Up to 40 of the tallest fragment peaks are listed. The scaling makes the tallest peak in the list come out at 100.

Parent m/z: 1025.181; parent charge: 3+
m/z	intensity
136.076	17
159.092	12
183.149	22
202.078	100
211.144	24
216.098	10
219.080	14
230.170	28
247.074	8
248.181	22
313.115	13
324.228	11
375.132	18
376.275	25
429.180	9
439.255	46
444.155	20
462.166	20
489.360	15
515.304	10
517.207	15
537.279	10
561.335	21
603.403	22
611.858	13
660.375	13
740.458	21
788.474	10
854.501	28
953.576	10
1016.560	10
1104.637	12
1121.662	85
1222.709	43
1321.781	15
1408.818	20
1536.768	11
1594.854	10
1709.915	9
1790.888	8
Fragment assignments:
376.275  y1 +K(+229.16)
489.360  y2 +I
603.403  y3 +N
740.458  y4 +H
854.501  y5 +N
953.576  y6 +V
1121.662  y8 +PA
561.335  y8²⁺
1222.709  y9 +T
611.858  y9²⁺
1321.781  y10 +V
1408.818  y11 +S
1709.915  y13 +DW
247.074  b2 +MD
375.132  b3 +Q
462.166  b4 +S
1104.637  y8-NH3
444.155  b4-H2O
219.080  a2
183.149  PI-CO internal
211.144  PI internal
216.098  QS internal
324.228  PII internal
439.255  PIID internal
136.076  imm Y
159.092  imm W
230.170  whole tag
Hits:
  MDQSMVADYPIIDWSVTPAVNHNIK(+229.16) - 99%
Elemental formula: C134[13C]4H214N33[15N]O41S2
Monoisotopic mass: 3072.5252 Da
Cleavages seen: 14 of 24
Precursor neutral mass: 3072.521 Da

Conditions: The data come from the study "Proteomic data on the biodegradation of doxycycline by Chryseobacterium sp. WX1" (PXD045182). Derived from Chryseobacterium sp. P567. Conditions of this sample: strain: WX1; material: cells; time: 24 h; medium: doxycycline degradation medium. The proteins underwent trypsin digestion. Fragmentation by HCD; spectra measured on Orbitrap Exploris 480.